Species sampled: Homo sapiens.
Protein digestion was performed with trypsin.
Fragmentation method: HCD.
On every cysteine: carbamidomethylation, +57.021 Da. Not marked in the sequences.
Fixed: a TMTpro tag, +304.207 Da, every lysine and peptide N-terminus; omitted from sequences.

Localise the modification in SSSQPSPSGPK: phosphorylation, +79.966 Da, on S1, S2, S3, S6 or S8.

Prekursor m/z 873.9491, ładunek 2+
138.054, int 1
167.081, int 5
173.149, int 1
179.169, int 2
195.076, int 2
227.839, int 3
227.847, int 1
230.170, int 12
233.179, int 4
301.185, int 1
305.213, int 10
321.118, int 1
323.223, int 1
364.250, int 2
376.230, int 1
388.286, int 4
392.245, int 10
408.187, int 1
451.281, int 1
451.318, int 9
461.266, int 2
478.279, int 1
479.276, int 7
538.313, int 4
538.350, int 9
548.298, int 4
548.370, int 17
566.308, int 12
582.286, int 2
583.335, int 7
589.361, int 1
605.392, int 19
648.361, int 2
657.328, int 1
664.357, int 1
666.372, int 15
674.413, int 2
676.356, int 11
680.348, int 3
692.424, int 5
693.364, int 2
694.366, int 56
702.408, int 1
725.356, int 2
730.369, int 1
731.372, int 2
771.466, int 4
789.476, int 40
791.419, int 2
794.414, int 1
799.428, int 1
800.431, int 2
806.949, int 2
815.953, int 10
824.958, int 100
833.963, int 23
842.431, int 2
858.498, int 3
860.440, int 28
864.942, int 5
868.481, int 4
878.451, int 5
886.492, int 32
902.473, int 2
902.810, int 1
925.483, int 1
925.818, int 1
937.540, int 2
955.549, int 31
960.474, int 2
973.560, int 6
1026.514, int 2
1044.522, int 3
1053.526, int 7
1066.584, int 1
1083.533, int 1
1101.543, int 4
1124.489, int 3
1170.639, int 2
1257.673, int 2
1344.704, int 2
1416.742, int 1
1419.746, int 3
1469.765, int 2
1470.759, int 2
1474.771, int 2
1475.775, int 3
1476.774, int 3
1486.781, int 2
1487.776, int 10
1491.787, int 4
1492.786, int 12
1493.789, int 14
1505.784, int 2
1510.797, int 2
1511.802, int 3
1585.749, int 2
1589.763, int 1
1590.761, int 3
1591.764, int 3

The location is S6: SSSQPS[Phospho]PSGPK. y(4) at 692.424 and y(5) at 789.476: consistent with S6, not with S8. Localization to S6 is in line with b(3) at 566.308, b(4) at 694.366 and y(7) at 1053.526; localization to S3 is not. A fit to b(2) at 479.276, b(3) at 566.308 and b(4) at 694.366 is obtained with S6 and not with S2.

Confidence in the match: almost certain, 99%
Identified fragments: 305.21 intact tag; 364.25 a(1); 392.25 b(1); 451.28 a(2); 451.32 y(1); 461.27 b(2)-H2O; 478.28 y(7)-H3PO4^2; 479.28 b(2); 538.31 a(3); 548.30 b(3)-H2O; 548.37 y(2); 566.31 b(3); 582.29 y(8)-H2O^2; 605.39 y(3); 666.37 a(4); 674.41 y(4)-H2O; 676.36 b(4)-H2O; 692.42 y(4); 694.37 b(4); 771.47 y(5)-H2O; 789.48 y(5); 791.42 b(5); 824.96 precursor-H3PO4^2; 858.50 y(6)-H3PO4; 860.44 b(6)-H3PO4; 864.94 precursor-H2O^2; 955.55 y(7)-H3PO4; 1044.52 b(8)-H3PO4; 1053.53 y(7); 1101.54 b(9)-H3PO4; 1124.49 b(8)-H2O; 1170.64 y(9)-H3PO4; 1257.67 y(10)-H3PO4